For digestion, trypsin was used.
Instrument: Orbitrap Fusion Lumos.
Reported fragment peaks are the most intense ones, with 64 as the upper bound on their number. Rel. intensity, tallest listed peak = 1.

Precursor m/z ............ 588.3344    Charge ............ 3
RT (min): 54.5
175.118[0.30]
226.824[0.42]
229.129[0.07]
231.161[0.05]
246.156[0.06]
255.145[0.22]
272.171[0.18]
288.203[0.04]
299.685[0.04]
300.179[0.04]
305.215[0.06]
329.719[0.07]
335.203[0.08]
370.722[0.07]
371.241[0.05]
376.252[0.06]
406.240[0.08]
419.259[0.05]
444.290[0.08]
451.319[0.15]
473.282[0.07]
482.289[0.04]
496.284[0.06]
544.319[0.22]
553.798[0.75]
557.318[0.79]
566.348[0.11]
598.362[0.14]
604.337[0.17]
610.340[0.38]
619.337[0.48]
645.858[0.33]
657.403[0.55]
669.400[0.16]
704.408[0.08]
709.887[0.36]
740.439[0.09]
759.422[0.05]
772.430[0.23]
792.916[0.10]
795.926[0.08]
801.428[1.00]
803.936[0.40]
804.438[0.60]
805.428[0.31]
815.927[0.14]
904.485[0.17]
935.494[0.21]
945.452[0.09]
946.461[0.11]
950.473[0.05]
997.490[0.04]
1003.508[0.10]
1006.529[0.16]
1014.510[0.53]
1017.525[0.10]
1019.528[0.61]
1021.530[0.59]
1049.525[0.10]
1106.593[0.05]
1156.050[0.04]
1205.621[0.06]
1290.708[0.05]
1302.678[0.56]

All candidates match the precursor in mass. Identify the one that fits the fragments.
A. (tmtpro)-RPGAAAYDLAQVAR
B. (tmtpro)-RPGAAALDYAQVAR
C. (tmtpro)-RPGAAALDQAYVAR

(tmtpro)-RPGAAAYDLAQVAR, choice A.

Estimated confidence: near certain, 99%
Matched peaks: 175.12 -> y(1) | 229.13 -> y(2)-NH3 | 231.16 -> b(1) 2+ | 246.16 -> y(2) | 299.69 -> b(3)-NH3 2+ | 305.22 -> intact tag | 335.20 -> b(4)-NH3 2+ | 370.72 -> b(5)-NH3 2+ | 406.24 -> b(6)-NH3 2+ | 473.28 -> y(4) | 496.28 -> b(7) 2+ | 544.32 -> y(5) | 553.80 -> b(8) 2+ | 598.36 -> b(3)-NH3 | 610.34 -> b(9) 2+ | 645.86 -> b(10) 2+ | 657.40 -> y(6) | 669.40 -> b(4)-NH3 | 709.89 -> b(11) 2+ | 740.44 -> b(5)-NH3 | 759.42 -> b(12) 2+ | 772.43 -> y(7) | 935.49 -> y(8) | 1006.53 -> y(9) | 1106.59 -> b(8) | 1205.62 -> y(12) | 1290.71 -> b(10) | 1302.68 -> y(13)
Looks chimeric with: (tmtpro)-AQDWVPR (2+, m/z 588.33): 272.17 -> y(2) | 371.24 -> y(3) | 557.32 -> y(4) | 619.34 -> b(3) | 904.49 -> b(5)